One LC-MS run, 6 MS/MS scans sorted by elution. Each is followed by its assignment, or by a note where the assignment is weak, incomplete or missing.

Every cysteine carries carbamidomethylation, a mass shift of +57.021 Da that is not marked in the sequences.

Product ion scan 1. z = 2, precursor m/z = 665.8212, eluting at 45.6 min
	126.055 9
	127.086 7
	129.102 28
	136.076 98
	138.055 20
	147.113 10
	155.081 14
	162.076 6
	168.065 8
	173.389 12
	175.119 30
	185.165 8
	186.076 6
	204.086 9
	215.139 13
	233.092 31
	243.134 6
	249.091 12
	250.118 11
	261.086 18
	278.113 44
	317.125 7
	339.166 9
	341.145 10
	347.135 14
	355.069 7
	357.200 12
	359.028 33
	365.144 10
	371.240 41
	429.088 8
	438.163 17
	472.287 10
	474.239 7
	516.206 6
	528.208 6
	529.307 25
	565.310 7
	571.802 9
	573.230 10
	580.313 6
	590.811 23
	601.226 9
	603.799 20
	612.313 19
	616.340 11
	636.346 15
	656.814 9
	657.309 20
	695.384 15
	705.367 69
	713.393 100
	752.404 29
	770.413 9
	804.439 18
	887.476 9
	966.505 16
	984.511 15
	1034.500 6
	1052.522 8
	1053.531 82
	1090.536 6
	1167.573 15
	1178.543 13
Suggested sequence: YNSD(-h2o)VGPSGTPVR
Confidence in the match: 80%
Other contenders: YNS(-h2o)DVGPSGTPVR (5%); something else (15%)
Localization is not certain.
Fragment matches, assuming the first:
	126.055 9 none
	127.086 7 int(GP-CO)
	129.102 28 none
	136.076 98 imm Y
	138.055 20 none
	147.113 10 none
	155.081 14 int(GP)
	162.076 6 none
	168.065 8 none
	173.389 12 none
	175.119 30 y1
	185.165 8 none
	186.076 6 none
	204.086 9 none
	215.139 13 none
	233.092 31 none
	243.134 6 none
	249.091 12 none
	250.118 11 a2
	261.086 18 b2-NH3
	278.113 44 b2
	317.125 7 none
	339.166 9 none
	341.145 10 int(SD(-h2o)VG)
	347.135 14 b3-H2O
	355.069 7 none
	357.200 12 y7 2+
	359.028 33 none
	365.144 10 b3
	371.240 41 y3
	429.088 8 none
	438.163 17 none
	472.287 10 y4
	474.239 7 none
	516.206 6 none
	528.208 6 none
	529.307 25 y5
	565.310 7 none
	571.802 9 none
	573.230 10 none
	580.313 6 none
	590.811 23 none
	601.226 9 b6-NH3
	603.799 20 none
	612.313 19 none
	616.340 11 y6
	636.346 15 none
	656.814 9 precursor-H2O 2+
	657.309 20 precursor-NH3 2+
	695.384 15 y7-H2O
	705.367 69 none
	713.393 100 y7
	752.404 29 y8-H2O
	770.413 9 y8
	804.439 18 none
	887.476 9 none
	966.505 16 y10
	984.511 15 none
	1034.500 6 none
	1052.522 8 none
	1053.531 82 y11
	1090.536 6 none
	1167.573 15 y12
	1178.543 13 none

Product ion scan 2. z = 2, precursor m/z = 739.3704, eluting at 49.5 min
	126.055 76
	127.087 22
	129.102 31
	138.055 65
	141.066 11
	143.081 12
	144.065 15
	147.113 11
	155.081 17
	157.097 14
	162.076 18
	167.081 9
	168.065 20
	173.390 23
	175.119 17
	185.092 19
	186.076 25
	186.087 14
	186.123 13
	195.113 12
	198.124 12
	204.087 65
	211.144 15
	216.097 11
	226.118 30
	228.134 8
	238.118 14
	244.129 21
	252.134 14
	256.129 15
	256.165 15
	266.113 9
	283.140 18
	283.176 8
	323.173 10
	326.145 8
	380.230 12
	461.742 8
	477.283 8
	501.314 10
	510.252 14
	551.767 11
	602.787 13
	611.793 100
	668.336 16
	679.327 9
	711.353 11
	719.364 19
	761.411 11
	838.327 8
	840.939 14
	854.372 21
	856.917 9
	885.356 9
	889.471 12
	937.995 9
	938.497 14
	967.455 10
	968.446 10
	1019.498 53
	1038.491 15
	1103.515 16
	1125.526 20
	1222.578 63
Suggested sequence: AAIPSALDTN(hexnac)SSK
Confidence in the match: 45%
Other contenders: AAIPSALDTNSS(hexnac)K (15%); AAIPSALDTNS(hexnac)SK (15%); AAIPSALDT(hexnac)NSSK (10%)
Localization is not certain.
Fragment matches, assuming the first:
	126.055 76 none
	127.087 22 none
	129.102 31 y1-H2O
	138.055 65 none
	141.066 11 none
	143.081 12 b2
	144.065 15 none
	147.113 11 y1
	155.081 17 none
	157.097 14 none
	162.076 18 none
	167.081 9 none
	168.065 20 none
	173.390 23 none
	175.119 17 none
	185.092 19 none
	186.076 25 none
	186.087 14 none
	186.123 13 none
	195.113 12 none
	198.124 12 none
	204.087 65 none
	211.144 15 none
	216.097 11 none
	226.118 30 none
	228.134 8 none
	238.118 14 int(PSA-H2O)
	244.129 21 none
	252.134 14 none
	256.129 15 int(PSA)
	256.165 15 b3
	266.113 9 none
	283.140 18 none
	283.176 8 none
	323.173 10 none
	326.145 8 none
	380.230 12 none
	461.742 8 none
	477.283 8 none
	501.314 10 none
	510.252 14 none
	551.767 11 none
	602.787 13 y10-H2O 2+
	611.793 100 y10 2+
	668.336 16 y11 2+
	679.327 9 none
	711.353 11 none
	719.364 19 none
	761.411 11 none
	838.327 8 none
	840.939 14 none
	854.372 21 y6
	856.917 9 none
	885.356 9 none
	889.471 12 none
	937.995 9 none
	938.497 14 none
	967.455 10 y7
	968.446 10 none
	1019.498 53 none
	1038.491 15 y8
	1103.515 16 none
	1125.526 20 y9
	1222.578 63 y10

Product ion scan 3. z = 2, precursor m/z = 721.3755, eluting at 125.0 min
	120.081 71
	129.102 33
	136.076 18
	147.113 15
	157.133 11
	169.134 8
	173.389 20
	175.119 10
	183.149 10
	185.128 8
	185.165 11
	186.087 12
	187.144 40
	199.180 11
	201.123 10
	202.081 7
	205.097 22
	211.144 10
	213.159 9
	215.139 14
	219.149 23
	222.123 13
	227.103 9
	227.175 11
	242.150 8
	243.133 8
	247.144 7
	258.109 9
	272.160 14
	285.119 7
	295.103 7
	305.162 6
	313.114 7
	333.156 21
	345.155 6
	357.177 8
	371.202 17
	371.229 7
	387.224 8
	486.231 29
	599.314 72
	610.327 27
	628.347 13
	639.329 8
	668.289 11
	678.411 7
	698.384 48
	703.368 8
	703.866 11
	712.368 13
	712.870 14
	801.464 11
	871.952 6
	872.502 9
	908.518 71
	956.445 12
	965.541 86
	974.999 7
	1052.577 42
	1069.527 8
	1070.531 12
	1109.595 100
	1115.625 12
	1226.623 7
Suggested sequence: FGQGSGPIVLDD(-h2o)VR
Confidence in the match: 85%
Other contenders: something else (15%)
Cleavages seen: 10 of 13
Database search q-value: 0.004
Stretches of unproven order: F1-G2, P7-I8, D12-V13
Fragment matches:
	120.081 71 imm F
	129.102 33 none
	136.076 18 none
	147.113 15 none
	157.133 11 none
	169.134 8 none
	173.389 20 none
	175.119 10 y1
	183.149 10 int(PI-CO)
	185.128 8 none
	185.165 11 int(IV-CO)
	186.087 12 int(GQ)
	187.144 40 none
	199.180 11 none
	201.123 10 none
	202.081 7 int(GSG)
	205.097 22 b2
	211.144 10 int(PI)
	213.159 9 int(IV)
	215.139 14 none
	219.149 23 none
	222.123 13 none
	227.103 9 none
	227.175 11 none
	242.150 8 none
	243.133 8 none
	247.144 7 none
	258.109 9 none
	272.160 14 none
	285.119 7 none
	295.103 7 none
	305.162 6 a3
	313.114 7 none
	333.156 21 b3
	345.155 6 none
	357.177 8 none
	371.202 17 y3
	371.229 7 none
	387.224 8 none
	486.231 29 y4
	599.314 72 y5
	610.327 27 y12-H2O 2+
	628.347 13 none
	639.329 8 y13-NH3 2+
	668.289 11 none
	678.411 7 none
	698.384 48 y6
	703.368 8 none
	703.866 11 none
	712.368 13 precursor-H2O 2+
	712.870 14 precursor-H2O 2+ isotope
	801.464 11 none
	871.952 6 none
	872.502 9 none
	908.518 71 y8
	956.445 12 none
	965.541 86 y9
	974.999 7 none
	1052.577 42 y10
	1069.527 8 none
	1070.531 12 none
	1109.595 100 y11
	1115.625 12 none
	1226.623 7 none

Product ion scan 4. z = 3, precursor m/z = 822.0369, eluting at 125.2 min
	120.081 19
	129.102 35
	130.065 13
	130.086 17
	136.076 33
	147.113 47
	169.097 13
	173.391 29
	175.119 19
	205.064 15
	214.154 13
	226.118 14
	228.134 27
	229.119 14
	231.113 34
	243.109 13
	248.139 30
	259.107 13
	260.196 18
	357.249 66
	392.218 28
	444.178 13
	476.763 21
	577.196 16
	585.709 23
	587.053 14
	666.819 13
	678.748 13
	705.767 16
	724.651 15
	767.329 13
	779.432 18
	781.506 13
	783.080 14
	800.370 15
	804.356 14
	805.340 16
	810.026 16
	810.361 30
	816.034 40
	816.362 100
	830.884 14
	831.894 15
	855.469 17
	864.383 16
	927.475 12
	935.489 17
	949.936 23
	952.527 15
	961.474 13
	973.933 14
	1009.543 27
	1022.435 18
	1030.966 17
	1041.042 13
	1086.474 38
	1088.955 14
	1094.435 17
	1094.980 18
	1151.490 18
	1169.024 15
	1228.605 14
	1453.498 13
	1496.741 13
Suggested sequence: QFQNGNDVNDWVGPPNNNGVIK + a calcium ion in place of two protons (+37.947 Da) (site open)
Confidence in the match: 40%
Other contenders: something else (60%)
Fragment matches:
	120.081 19 imm F
	129.102 35 y1-H2O
	130.065 13 none
	130.086 17 y1-NH3
	136.076 33 none
	147.113 47 y1
	169.097 13 none
	173.391 29 none
	175.119 19 none
	205.064 15 none
	214.154 13 none
	226.118 14 none
	228.134 27 none
	229.119 14 none
	231.113 34 none
	243.109 13 none
	248.139 30 a2
	259.107 13 b2-NH3
	260.196 18 y2
	357.249 66 none
	392.218 28 none
	444.178 13 none
	476.763 21 y9 2+
	577.196 16 none
	585.709 23 none
	587.053 14 none
	666.819 13 none
	678.748 13 none
	705.767 16 none
	724.651 15 none
	767.329 13 none
	779.432 18 none
	781.506 13 none
	783.080 14 none
	800.370 15 none
	804.356 14 none
	805.340 16 none
	810.026 16 none
	810.361 30 none
	816.034 40 precursor-H2O 3+
	816.362 100 precursor-NH3 3+
	830.884 14 y15 2+
	831.894 15 none
	855.469 17 y8
	864.383 16 none
	927.475 12 none
	935.489 17 y9-NH3
	949.936 23 none
	952.527 15 y9
	961.474 13 none
	973.933 14 y18 2+
	1009.543 27 y10
	1022.435 18 y19-NH3 2+
	1030.966 17 y19 2+
	1041.042 13 none
	1086.474 38 y20-NH3 2+
	1088.955 14 none
	1094.435 17 none
	1094.980 18 y20 2+
	1151.490 18 none
	1169.024 15 none
	1228.605 14 none
	1453.498 13 none
	1496.741 13 none

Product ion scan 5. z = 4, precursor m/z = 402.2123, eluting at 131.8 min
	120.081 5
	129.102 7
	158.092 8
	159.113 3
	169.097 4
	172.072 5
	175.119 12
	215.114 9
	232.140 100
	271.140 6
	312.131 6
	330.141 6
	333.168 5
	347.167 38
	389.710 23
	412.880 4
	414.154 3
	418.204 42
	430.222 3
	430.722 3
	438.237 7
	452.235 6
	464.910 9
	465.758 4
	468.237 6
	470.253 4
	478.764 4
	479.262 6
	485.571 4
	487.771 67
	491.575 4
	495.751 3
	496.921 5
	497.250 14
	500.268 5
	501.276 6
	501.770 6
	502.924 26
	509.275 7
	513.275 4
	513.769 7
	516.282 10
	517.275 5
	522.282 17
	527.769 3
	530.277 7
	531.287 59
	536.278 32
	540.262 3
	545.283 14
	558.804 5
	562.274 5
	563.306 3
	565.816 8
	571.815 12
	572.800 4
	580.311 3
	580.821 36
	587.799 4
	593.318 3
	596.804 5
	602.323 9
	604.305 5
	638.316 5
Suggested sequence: no reliable match

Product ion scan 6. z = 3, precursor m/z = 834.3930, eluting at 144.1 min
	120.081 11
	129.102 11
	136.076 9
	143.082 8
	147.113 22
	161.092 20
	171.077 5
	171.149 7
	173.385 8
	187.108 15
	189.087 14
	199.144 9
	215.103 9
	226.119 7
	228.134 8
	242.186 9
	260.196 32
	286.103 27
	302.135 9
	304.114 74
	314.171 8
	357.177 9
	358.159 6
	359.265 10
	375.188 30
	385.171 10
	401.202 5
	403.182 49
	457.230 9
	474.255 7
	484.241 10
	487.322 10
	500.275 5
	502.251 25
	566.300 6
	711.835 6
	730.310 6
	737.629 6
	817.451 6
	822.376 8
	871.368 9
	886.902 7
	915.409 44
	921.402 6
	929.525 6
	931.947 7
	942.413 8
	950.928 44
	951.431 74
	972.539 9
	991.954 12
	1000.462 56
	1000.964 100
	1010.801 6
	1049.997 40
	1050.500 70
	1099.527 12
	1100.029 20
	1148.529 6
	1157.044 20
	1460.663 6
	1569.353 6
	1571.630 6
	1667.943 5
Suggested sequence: TSDVVVAGEFDQGSDEENIQVLK + a sodium ion in place of a proton (+21.982 Da) (site open)
Confidence in the match: 90%
Other contenders: none
Fragment matches:
	120.081 11 imm F
	129.102 11 y1-H2O
	136.076 9 none
	143.082 8 none
	147.113 22 y1
	161.092 20 a2
	171.077 5 b2-H2O
	171.149 7 int(VV-CO)
	173.385 8 none
	187.108 15 int(DV-CO)
	189.087 14 b2
	199.144 9 int(VV)
	215.103 9 int(DV)
	226.119 7 none
	228.134 8 int(NI)
	242.186 9 y2-H2O
	260.196 32 y2
	286.103 27 b3-H2O
	302.135 9 int(SDV)
	304.114 74 b3
	314.171 8 int(DVV)
	357.177 9 int(ENI)
	358.159 6 none
	359.265 10 y3
	375.188 30 a4
	385.171 10 b4-H2O
	401.202 5 int(SDVV)
	403.182 49 b4
	457.230 9 none
	474.255 7 a5
	484.241 10 b5-H2O
	487.322 10 y4
	500.275 5 none
	502.251 25 b5
	566.300 6 none
	711.835 6 none
	730.310 6 none
	737.629 6 none
	817.451 6 none
	822.376 8 y14 2+
	871.368 9 none
	886.902 7 y15 2+
	915.409 44 y16 2+
	921.402 6 none
	929.525 6 none
	931.947 7 none
	942.413 8 y17-NH3 2+
	950.928 44 y17 2+
	951.431 74 y17 2+ isotope
	972.539 9 y8
	991.954 12 y18-NH3 2+
	1000.462 56 y18 2+
	1000.964 100 y18 2+ isotope
	1010.801 6 none
	1049.997 40 y19 2+
	1050.500 70 y19 2+ isotope
	1099.527 12 y20 2+
	1100.029 20 y20 2+ isotope
	1148.529 6 y21-NH3 2+
	1157.044 20 y21 2+
	1460.663 6 none
	1569.353 6 none
	1571.630 6 none
	1667.943 5 none

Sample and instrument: The sample: organism: human gut microbiota; material: fecal microbes (stool). Proteins were cut into peptides with trypsin. Precursors were fragmented using HCD; instrument: Orbitrap Fusion.